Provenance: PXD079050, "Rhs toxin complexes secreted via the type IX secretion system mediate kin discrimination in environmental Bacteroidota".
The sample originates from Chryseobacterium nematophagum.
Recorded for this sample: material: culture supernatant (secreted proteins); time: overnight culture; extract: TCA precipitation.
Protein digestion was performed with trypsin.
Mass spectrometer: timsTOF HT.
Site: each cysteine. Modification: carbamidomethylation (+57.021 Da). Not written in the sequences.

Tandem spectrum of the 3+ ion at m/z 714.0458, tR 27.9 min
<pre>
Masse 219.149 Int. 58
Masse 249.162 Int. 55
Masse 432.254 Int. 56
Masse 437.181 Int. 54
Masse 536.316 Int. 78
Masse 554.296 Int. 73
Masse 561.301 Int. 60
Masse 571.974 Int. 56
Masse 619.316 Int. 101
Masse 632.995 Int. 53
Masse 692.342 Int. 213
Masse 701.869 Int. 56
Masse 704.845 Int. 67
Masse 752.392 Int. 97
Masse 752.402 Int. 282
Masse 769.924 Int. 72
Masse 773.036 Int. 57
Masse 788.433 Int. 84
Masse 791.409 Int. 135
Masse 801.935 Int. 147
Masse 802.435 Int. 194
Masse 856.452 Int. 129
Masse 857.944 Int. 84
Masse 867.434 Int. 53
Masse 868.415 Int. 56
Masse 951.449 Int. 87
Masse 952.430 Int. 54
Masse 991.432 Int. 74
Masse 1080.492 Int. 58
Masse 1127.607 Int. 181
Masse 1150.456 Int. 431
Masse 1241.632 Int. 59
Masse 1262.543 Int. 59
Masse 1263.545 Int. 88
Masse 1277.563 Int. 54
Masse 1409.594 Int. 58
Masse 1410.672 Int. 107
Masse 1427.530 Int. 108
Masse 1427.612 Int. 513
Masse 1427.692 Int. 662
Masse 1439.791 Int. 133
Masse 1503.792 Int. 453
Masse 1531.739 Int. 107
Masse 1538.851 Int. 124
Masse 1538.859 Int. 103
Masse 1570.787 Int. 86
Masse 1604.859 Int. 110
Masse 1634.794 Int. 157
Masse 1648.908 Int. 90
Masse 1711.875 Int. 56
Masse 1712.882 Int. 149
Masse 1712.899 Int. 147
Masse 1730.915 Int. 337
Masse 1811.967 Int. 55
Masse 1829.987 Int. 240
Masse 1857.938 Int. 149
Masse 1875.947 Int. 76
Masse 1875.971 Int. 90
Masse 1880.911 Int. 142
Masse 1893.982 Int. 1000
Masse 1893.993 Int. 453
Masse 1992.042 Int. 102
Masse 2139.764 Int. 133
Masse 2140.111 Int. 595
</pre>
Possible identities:
#1 FVYQVTM[Oxidation]KPEVANKNDIK, 90%
Modified residues: oxidation on M7
Molecular formula: C96H154N24O29S
Share of listed intensity explained: 42%
Source protein: GLPGLI family protein (D1632_02695, A0A3M7LFR4)
Residues: 23-40
Neutral mass: 2139.116 Da
Order not fixed by the main ion series: F1-V2, M7-K8, P9-V11, A12-D16, I17-K18
Identified fragments: 219.149 -> a2 | 619.316 -> b5-H2O | 701.869 -> y12++ | 752.392 -> y13++ | 801.935 -> y14++ | 802.435 -> y7 | 1127.607 -> y10 | 1439.791 -> y13-CH4SO | 1503.792 -> y13 | 1538.859 -> y14-CH4SO | 1634.794 -> b14-NH3 | 1712.899 -> y15-H2O | 1730.915 -> y15 | 1829.987 -> y16-CH4SO | 1875.971 -> y16-H2O | 1880.911 -> b16 | 1893.982 -> y16 | 2140.111 -> parent